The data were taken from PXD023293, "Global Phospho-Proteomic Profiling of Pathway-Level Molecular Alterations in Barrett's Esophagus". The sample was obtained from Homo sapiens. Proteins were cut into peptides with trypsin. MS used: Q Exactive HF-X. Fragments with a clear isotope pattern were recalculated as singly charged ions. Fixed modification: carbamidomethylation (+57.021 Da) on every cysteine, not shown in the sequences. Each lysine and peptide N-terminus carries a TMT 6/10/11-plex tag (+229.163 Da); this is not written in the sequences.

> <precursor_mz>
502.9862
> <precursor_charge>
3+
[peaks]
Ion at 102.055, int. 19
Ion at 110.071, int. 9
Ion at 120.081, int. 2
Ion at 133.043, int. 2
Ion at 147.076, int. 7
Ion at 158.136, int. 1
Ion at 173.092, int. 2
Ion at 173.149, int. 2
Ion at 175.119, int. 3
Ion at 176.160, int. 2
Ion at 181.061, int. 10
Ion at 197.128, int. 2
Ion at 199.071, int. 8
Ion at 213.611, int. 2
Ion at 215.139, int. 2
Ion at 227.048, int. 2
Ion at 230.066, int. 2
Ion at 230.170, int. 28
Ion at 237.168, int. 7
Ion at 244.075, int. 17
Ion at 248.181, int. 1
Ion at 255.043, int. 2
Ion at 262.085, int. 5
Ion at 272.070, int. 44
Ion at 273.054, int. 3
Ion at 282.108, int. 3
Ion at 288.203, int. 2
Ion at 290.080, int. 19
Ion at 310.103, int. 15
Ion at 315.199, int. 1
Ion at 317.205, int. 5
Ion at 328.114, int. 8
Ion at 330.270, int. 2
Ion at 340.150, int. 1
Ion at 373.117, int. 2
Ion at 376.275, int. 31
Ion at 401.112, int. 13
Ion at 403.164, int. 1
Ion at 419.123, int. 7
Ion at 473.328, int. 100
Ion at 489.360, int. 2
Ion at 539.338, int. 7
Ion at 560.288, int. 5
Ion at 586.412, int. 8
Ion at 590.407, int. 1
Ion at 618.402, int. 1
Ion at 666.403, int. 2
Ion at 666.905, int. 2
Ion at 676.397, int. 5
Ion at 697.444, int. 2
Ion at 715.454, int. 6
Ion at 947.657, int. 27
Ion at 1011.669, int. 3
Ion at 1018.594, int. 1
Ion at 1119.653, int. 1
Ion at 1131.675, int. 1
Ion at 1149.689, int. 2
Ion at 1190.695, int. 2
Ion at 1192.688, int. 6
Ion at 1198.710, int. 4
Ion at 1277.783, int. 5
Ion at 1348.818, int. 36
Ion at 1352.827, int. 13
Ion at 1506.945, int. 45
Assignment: SQDKTLK
Confidence: strong
Competing matches: none
Modified residues: only the fixed ones
Elemental formula: C58[13C]12H122N13[15N]3O19
Precursor mass error: -1.2 ppm
Matched intensity: 25%
Backbone bonds with an ion: 5 of 6
Protein match: Monoglyceride lipase (MGLL, Q99685)
Taxon: Homo sapiens
Observed mass: 1505.937 Da
Annotation:
intact tag 230.17
b1 317.21
y1 376.28
y2 489.36
b3 560.29
y3 590.41
y4 947.66
b5 1018.59
b6 1131.68
precursor 1506.95